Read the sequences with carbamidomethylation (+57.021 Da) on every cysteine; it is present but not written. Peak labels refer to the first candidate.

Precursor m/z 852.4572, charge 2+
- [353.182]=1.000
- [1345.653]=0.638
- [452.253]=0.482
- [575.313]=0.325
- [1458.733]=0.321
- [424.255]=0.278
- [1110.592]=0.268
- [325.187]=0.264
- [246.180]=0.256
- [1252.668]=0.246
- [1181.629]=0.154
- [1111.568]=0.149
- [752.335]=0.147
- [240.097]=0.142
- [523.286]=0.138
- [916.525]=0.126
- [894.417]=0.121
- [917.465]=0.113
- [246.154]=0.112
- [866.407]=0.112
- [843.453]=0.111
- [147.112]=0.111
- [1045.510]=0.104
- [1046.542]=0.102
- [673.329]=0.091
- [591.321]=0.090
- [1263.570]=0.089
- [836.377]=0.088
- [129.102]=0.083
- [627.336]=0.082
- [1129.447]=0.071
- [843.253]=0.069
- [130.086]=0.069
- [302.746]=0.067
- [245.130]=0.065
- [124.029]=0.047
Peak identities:
- b3, 353.182
- b13, 1345.653
- b4, 452.253
- b14, 1458.733
- a4, 424.255
- y10, 1110.592
- a3, 325.187
- y2, 246.180
- y12, 1252.668
- y11, 1181.629
- b2, 240.097
- b5, 523.286
- y8, 916.525
- b9, 917.465
- p-H2O++, 843.453
- y1, 147.112
- b10, 1045.510
- b13++, 673.329
- y11++, 591.321
- y1-H2O, 129.102
- y1-NH3, 130.086
Top candidate: [Glu->pyro-Glu]-EQLVAAGHEQTQAIVK (75%)
Measured neutral mass: 1702.900 Da

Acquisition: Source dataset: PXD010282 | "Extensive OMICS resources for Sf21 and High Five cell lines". Species listed for the study: Spodoptera frugiperda and Trichoplusia ni. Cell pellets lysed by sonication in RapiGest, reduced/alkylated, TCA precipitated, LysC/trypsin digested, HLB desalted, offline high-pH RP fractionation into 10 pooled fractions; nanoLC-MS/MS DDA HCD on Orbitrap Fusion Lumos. Proteolysis was carried out with trypsin. The software merged each recognised isotope cluster into one peak at charge 1.